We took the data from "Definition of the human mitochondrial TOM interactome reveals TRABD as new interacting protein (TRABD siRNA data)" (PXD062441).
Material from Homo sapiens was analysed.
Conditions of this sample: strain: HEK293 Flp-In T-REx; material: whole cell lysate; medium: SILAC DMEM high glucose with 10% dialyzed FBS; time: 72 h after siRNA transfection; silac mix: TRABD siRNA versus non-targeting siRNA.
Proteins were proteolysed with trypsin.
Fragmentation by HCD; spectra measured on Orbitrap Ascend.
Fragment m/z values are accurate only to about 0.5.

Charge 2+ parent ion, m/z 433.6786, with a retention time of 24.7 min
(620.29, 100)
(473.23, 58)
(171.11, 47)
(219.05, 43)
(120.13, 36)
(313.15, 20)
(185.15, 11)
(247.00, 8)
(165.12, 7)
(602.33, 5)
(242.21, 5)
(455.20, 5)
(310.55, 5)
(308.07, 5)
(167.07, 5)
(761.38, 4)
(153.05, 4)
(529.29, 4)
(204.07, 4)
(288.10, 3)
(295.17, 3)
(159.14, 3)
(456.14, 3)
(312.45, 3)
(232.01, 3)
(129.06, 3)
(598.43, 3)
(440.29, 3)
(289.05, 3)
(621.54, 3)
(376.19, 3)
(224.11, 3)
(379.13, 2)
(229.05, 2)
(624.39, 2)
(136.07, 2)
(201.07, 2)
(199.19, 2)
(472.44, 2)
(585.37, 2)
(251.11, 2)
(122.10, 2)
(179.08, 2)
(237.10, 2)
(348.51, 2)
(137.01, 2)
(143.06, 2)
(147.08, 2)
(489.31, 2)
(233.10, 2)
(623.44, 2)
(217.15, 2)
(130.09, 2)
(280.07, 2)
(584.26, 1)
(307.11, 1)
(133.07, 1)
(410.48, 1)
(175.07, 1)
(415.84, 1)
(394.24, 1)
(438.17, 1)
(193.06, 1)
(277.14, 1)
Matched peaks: imm F 120.13 | y1-H2O 167.07 | y1 185.15 | a2 219.05 | y2-H2O 224.11 | b2-H2O 229.05 | y2 242.21 | b2 247.00 | y3-H2O 295.17 | y3 313.15 | y4-H2O 455.20 | y4 473.23 | y5 620.29
Shortlist: {"DMFC(+57.02)AGR(+10.01)": 0.99}
Mass error: -2.7 ppm
Explained intensity: 63%
Bonds covered: 5 of 6
From protein: T-complex protein 1 subunit eta (CCT7, Q99832)